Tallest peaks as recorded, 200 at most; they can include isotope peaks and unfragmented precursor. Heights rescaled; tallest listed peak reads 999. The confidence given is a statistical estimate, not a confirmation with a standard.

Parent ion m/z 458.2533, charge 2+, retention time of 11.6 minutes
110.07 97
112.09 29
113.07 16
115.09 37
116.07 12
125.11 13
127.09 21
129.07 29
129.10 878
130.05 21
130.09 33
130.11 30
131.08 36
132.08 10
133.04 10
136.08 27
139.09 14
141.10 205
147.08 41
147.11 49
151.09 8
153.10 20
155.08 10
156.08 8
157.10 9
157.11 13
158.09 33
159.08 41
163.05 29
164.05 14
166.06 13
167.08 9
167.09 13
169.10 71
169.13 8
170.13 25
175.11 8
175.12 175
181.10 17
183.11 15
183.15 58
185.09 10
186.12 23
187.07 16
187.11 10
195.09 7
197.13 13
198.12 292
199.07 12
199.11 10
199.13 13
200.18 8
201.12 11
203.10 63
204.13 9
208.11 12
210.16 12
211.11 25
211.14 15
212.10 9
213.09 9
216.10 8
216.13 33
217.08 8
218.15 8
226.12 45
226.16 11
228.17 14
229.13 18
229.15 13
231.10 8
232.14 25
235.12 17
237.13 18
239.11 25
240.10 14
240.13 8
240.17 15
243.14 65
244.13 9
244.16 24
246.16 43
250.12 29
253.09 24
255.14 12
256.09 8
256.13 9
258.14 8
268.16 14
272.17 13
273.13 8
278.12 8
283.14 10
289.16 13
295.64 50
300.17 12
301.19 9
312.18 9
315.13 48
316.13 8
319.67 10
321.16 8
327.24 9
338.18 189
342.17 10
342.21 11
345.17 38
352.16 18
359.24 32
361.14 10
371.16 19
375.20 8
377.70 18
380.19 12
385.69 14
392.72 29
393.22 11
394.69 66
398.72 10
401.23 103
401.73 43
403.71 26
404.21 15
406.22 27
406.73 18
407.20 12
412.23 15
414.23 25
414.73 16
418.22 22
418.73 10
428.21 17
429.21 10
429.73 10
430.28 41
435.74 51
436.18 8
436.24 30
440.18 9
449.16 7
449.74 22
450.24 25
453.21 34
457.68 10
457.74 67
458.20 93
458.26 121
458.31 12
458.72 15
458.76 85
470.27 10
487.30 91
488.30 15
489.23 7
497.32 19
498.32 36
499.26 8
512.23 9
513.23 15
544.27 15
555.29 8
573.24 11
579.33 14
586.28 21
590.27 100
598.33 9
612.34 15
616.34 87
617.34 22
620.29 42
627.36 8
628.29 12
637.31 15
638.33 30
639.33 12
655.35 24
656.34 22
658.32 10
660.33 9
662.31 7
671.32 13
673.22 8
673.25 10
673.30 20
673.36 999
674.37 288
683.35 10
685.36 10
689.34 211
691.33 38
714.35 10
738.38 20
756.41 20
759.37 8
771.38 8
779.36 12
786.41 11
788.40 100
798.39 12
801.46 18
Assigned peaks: y1 +R at 175.12, y2 +A at 246.16, y3 +I at 359.24, y4 +Q at 487.30, y5 +E at 616.34, y6 +G at 673.36, y7 +K at 801.46, y7++ at 401.23, b2 +[Carbamidomethyl]-GK at 243.14, b3 +G at 300.17, b4 +E at 429.21, y1-H2O at 157.11, y1-NH3 at 158.09, y2-NH3 at 229.13, y3-NH3 at 342.21, y4-NH3 at 470.27, y5-H2O at 598.33, y6-H2O at 655.35, y6-NH3 at 656.34, y7-NH3++ at 392.72, b2-NH3 at 226.12, b3-NH3 at 283.14, a3 at 272.17, p-NH3++ at 449.74, internal-GEQ at 315.13, internal-GEQI at 428.21, R-NH3 immonium at 112.09, internal-GEQ iso1 at 316.13, y7-NH3++ iso1 at 393.22, y7++ iso1 at 401.73, p-NH3++ iso1 at 450.24, y4 iso1 at 488.30, y5 iso1 at 617.34, y6 iso1 at 674.37
Possible identities:
#1 [Carbamidomethyl]-GKGEQIAR [likely, 80%]

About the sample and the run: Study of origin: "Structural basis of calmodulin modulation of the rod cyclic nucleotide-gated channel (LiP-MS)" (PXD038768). The sample material stems from Bos taurus. Sample conditions: material: rod outer segment membranes. Proteins were cut into peptides with trypsin. The spectra come from Orbitrap Exploris 480, and fragmentation was by HCD.